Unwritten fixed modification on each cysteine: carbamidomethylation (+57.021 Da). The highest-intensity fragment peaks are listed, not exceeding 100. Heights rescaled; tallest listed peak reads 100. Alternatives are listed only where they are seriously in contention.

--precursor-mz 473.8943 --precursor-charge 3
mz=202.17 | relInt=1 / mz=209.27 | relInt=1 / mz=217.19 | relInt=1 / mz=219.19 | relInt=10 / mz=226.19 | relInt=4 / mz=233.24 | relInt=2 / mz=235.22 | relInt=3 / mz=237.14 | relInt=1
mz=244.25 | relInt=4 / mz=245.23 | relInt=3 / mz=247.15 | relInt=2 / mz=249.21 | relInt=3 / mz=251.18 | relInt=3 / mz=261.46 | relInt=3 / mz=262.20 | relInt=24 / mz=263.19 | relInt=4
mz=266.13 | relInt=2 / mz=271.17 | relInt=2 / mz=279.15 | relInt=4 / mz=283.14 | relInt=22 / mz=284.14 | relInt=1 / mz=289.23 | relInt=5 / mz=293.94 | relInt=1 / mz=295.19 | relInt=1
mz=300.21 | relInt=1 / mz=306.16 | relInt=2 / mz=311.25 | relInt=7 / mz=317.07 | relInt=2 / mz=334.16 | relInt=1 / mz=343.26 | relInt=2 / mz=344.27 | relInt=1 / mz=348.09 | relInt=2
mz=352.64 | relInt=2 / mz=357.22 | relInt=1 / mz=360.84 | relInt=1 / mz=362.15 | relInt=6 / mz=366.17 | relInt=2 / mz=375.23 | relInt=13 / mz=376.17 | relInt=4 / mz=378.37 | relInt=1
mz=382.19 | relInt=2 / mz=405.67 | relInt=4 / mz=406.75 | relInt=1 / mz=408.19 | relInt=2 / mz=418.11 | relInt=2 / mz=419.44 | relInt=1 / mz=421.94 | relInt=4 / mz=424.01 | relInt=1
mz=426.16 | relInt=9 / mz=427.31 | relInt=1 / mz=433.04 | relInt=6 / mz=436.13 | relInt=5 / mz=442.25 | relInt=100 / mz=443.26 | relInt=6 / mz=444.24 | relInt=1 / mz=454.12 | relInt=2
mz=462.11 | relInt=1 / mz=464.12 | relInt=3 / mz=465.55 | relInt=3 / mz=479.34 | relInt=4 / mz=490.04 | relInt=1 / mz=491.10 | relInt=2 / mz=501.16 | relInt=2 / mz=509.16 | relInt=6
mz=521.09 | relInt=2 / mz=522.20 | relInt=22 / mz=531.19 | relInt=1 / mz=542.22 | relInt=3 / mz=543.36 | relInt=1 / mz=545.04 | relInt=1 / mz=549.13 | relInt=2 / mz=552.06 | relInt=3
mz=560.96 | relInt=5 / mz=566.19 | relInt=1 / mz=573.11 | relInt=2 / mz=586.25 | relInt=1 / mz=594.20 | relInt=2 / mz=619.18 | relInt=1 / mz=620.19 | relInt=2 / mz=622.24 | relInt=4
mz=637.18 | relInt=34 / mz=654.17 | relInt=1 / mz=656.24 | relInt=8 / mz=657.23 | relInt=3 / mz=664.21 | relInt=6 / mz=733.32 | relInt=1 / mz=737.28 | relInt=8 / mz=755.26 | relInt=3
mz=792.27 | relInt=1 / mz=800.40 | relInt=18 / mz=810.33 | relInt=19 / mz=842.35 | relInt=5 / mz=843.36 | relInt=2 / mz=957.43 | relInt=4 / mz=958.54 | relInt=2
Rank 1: DAIYDSVNVHMR
Confidence: 90%
Chemical formula: C60H94N18O20S; Calculated mass: 1418.6612 Da; Mass error: -0.1 ppm; Share of listed intensity explained: 14%; Backbone bonds with an ion: 6 of 11; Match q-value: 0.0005; Protein's organism: Bacillus subtilis
Fragment matches:
- 283.14: b3-17
- 306.16: y2
- 426.16: y3-17
- 427.31: y3-17 iso1
- 479.34: y8^2
- 542.22: y4
- 543.36: y4 iso1
- 656.24: y5
- 657.23: y5 iso1
- 755.26: y6
- 842.35: y7
- 843.36: y7 iso1
- 957.43: y8
- 958.54: y8 iso1

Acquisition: The sample was sourced from Bacillus subtilis subsp. subtilis NCIB 3610 = ATCC 6051 = DSM 10. The sample: strain: NCIB 3610; material: pellicle biofilm cells; time: 28 h. The digestion used trypsin. Fragmentation: HCD. Fragment tolerance: 0.5 m/z.